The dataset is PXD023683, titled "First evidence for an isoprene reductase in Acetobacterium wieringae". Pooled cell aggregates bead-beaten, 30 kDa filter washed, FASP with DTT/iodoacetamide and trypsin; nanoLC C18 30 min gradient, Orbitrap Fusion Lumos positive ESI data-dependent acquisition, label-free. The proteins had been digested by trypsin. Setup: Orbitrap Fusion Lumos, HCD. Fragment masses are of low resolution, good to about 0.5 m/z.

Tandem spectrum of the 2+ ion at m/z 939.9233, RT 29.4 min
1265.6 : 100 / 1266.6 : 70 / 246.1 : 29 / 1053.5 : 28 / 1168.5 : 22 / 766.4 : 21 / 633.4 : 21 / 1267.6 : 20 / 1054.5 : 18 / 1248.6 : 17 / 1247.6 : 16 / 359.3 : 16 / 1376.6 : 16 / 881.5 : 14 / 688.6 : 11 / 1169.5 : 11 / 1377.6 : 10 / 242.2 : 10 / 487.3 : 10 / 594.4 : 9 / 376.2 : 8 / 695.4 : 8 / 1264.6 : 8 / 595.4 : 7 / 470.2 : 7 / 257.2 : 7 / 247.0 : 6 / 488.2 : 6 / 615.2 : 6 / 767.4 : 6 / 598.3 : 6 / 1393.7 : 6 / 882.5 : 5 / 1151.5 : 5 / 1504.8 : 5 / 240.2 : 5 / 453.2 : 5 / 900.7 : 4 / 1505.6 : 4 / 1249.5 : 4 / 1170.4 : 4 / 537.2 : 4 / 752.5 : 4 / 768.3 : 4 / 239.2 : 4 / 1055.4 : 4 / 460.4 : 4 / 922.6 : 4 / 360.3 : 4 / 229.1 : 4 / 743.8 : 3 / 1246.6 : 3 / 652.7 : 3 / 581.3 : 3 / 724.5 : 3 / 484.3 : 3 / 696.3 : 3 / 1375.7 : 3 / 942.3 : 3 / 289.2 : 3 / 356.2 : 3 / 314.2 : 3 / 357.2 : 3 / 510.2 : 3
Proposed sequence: MNLQQPNGN[Deamidated]DATGTFNR
Conf.: fairly confident
Alternatives: MNLQQPN[Deamidated]GNDATGTFNR, doubtful
Localization is not certain.
PTMs: deamidation on N9 | Chemical formula: C76H119N25O29S | Precursor mass error: -0.3 ppm | Neutral mass: 1877.832 Da | Stretches of unproven order: M1-N2, P6-N7, G8-N9, T14-F15, N16-R17
Ion assignments for the leading candidate: 289.2 y2, 537.2 y4, 594.4 y5, 695.4 y6, 766.4 y7, 881.5 y8, 1053.5 y10, 1264.6 y12, 246.1 b2, 359.3 b3, 487.3 b4, 615.2 b5, 1246.6 y12-H2O, 1247.6 y12-NH3, 1375.7 y13-NH3, 229.1 b2-NH3, 470.2 b4-NH3, 598.3 b5-NH3, 360.3 b3 13C, 696.3 y6 13C, 767.4 y7 13C, 882.5 y8 13C, 1054.5 y10 13C